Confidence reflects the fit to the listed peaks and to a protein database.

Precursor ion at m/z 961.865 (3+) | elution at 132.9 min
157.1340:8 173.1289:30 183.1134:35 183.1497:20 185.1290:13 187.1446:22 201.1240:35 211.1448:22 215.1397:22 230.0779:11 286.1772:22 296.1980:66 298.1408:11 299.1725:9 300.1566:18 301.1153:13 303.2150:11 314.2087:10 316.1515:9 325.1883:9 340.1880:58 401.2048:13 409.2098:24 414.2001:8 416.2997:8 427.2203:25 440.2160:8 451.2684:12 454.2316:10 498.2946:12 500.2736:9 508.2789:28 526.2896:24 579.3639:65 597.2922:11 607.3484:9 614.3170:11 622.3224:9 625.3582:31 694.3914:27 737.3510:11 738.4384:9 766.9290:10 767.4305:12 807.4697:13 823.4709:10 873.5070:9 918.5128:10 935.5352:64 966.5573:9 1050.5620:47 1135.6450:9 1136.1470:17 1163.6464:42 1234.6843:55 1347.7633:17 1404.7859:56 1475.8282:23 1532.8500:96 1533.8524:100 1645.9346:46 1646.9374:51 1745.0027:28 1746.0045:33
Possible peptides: {"VTLADNPLESVVIGAGLALDQIDYLRK": "very high"}
Chemical formula: C129H215N33O41
Bonds covered: 19 of 26
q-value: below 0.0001
Species: Fusobacterium nucleatum
Fragment annotation: y14 isotope (1533.85), y14 (1532.85), b3-H2O (296.20), y4 (579.36), y7 (935.54), PLE internal (340.19), y12 (1404.79), y10 (1234.68), y15 isotope (1646.94), y8 (1050.56), y15 (1645.93), y9 (1163.65), b2 (201.12), b2-H2O (183.11), y16 isotope (1746.00), PLESVV internal (625.36), a2 (173.13), y16 (1745.00), y5 (694.39), PLES internal (427.22), PLESV internal (526.29), y13 (1475.83), TLA internal (286.18), TL internal (215.14), TL-CO internal (187.14), PL internal (211.14), PL-CO internal (183.15), LAD internal (300.16), y21²⁺ isotope (1136.15), y11 (1347.76), TLAD internal (401.20), y6 (807.47), ADN internal (301.12), LA internal (185.13), y14²⁺ isotope (767.43), ESV-H2O internal (298.14), y2 (303.22), b6-NH3 (597.29), b6 (614.32), DN internal (230.08), y15²⁺ (823.47), NPLE internal (454.23), y14²⁺ (766.93), b3 (314.21), y7-NH3 (918.51), y21²⁺ (1135.65), NPL internal (325.19), IGAG internal (299.17), ESV internal (316.15), b5 (500.27), y3 (416.30), LADN internal (414.20), LA-CO internal (157.13), DNPL internal (440.22)

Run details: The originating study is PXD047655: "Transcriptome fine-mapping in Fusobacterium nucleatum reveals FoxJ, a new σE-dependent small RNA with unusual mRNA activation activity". The sample was obtained from Fusobacterium nucleatum subsp. nucleatum ATCC 23726. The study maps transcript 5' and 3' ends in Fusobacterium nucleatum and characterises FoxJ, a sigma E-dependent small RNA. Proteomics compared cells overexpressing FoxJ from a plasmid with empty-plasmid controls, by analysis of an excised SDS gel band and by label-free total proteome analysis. Recorded for this sample: strain: ATCC 23726; material: cells; genome: NZ_CP028109.1. Protease: trypsin. These are HCD spectra acquired on Orbitrap Fusion.